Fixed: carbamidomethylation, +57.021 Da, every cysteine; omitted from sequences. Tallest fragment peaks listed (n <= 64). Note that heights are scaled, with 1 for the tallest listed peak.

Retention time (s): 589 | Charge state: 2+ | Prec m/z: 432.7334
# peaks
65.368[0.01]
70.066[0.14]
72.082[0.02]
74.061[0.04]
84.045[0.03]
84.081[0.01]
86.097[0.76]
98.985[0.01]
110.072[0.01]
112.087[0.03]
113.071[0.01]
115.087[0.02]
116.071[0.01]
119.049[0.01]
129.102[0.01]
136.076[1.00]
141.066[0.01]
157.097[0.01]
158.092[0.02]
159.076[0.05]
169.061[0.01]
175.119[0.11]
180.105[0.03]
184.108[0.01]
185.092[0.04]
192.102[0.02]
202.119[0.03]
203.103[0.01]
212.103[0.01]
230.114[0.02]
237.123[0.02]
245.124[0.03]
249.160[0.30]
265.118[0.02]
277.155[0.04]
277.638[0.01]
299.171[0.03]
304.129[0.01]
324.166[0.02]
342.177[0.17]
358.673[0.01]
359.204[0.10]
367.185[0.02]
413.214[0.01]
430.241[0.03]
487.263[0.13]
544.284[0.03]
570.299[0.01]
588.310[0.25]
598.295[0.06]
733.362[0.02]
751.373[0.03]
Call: YTLQSPR
Assignment confidence: low
Neutral mass: 863.452 Da
What each peak is: 70.066 [imm. P], 74.061 [imm. T], 84.045 [imm. Q-NH3], 86.097 [imm. L/I], 112.087 [imm. R-NH3], 136.076 [imm. Y], 157.097 [int SP-CO], 158.092 [y1-NH3], 175.119 [y1], 185.092 [int SP], 237.123 [a2], 265.118 [b2], 342.177 [y3-NH3], 359.204 [y3], 487.263 [y4]

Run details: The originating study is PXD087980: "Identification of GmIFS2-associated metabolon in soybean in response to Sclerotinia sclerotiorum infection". Sample organism: Glycine max. Digestion: trypsin. The data come from Q Exactive.